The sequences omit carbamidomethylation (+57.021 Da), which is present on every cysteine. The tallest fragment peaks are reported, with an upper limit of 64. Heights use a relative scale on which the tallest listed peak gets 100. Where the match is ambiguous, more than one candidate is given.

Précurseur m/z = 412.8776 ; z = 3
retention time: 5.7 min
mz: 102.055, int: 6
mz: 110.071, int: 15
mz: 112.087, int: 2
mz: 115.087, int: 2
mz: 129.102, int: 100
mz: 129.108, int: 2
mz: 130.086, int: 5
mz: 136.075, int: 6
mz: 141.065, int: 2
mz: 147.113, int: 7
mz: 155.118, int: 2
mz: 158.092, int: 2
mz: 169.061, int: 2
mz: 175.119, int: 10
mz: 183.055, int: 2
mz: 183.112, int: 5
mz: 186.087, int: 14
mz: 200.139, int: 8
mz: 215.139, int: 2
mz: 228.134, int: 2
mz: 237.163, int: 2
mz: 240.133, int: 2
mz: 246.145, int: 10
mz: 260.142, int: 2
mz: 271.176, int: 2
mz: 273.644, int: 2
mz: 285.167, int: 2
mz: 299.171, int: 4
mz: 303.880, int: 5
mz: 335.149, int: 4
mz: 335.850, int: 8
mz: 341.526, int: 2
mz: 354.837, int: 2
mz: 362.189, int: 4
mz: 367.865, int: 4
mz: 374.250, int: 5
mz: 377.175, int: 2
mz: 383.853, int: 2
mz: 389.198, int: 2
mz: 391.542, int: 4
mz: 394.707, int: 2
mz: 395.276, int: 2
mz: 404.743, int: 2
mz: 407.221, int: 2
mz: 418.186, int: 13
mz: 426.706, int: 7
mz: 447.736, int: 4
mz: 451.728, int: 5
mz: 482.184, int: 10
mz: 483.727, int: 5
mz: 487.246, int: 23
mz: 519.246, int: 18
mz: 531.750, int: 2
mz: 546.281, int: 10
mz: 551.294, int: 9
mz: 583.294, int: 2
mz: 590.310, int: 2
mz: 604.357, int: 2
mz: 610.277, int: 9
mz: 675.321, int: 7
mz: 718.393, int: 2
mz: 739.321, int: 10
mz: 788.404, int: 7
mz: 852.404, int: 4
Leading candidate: AKANLEKM(+15.99)CR
Confidence: near certain
Modified residues: oxidation on M8 | Formula: C49H89N17O16S2 | Precursor error: -0.4 ppm | Share of listed intensity explained: 45% | Protein's organism: Homo sapiens | Precursor neutral mass: 1235.611 Da
Fragment assignments:
102.055	immonium E
112.087	immonium R-NH3
158.092	y1-NH3
175.119	y1
183.112	b2-NH3
200.139	b2
271.176	b3
299.171	int ANL
335.149	y2
389.198	y9+++
391.542	precursor-CH4SO+++
394.707	y6-CH4SO++
418.186	y3-CH4SO
426.706	y6++
451.728	y7-CH4SO++
482.184	y3
483.727	y7++
487.246	y8-CH4SO++
519.246	y8++
531.750	b9++
546.281	y4-CH4SO
551.294	y9-CH4SO++
583.294	y9++
610.277	y4
675.321	y5-CH4SO
739.321	y5
788.404	y6-CH4SO
852.404	y6

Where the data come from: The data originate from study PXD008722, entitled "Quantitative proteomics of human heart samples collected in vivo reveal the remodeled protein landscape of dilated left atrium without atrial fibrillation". The analysed material came from Homo sapiens. Experimental condition: material: right atrium biopsy; clinical group: mitral valve regurgitation; fraction: 10. The sample was digested using trypsin. Acquisition details: instrument Q Exactive, fragmentation HCD.